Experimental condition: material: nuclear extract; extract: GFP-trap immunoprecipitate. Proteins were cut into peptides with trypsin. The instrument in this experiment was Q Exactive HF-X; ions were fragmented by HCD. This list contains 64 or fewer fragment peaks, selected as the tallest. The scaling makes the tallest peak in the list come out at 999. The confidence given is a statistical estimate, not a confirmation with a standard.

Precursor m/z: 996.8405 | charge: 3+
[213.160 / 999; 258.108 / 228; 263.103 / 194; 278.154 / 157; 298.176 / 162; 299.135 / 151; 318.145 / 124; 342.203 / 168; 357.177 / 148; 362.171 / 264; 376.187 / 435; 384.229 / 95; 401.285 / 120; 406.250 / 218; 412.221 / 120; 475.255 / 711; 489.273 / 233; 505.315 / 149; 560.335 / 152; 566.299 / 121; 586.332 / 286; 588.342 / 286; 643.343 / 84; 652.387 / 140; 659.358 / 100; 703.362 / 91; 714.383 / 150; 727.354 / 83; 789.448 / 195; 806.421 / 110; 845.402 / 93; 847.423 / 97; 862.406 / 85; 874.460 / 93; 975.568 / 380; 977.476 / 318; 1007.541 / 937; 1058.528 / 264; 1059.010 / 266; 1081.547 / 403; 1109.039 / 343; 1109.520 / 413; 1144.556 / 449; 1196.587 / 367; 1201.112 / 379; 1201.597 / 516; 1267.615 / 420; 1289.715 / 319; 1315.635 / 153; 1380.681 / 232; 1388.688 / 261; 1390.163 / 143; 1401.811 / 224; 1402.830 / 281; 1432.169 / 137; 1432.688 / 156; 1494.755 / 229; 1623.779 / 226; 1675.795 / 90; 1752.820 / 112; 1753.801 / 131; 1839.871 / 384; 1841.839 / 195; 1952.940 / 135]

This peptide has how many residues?
25 residues in total.

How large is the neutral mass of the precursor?
2987.500 Da; that is (m/z − 1.00728) times 3.

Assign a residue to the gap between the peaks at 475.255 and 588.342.
Measured gap 113.087 versus residue mass 113.084: a match to leucine or isoleucine (L/I).

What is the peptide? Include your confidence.
IVFDILATYLSEENLADYEHFVKMK (confident, 99%)

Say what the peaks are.
213.160: b2 | 263.103: internal FD | 278.154: y2 | 342.203: internal DIL | 357.177: internal ENL | 362.171: internal VFD | 376.187: internal FDI | 406.250: y3 | 475.255: b4 | 489.273: internal FDIL | 505.315: y4 | 588.342: b5 | 652.387: y5 | 789.448: y6 | 1081.547: y8 | 1109.039: y18++ | 1144.556: y19++ | 1196.587: y9 | 1201.112: y20++ | 1267.615: y10 | 1380.681: y11 | 1388.688: y23++ | 1494.755: b13 | 1623.779: y13 | 1752.820: y14 | 1839.871: y15 | 1952.940: y16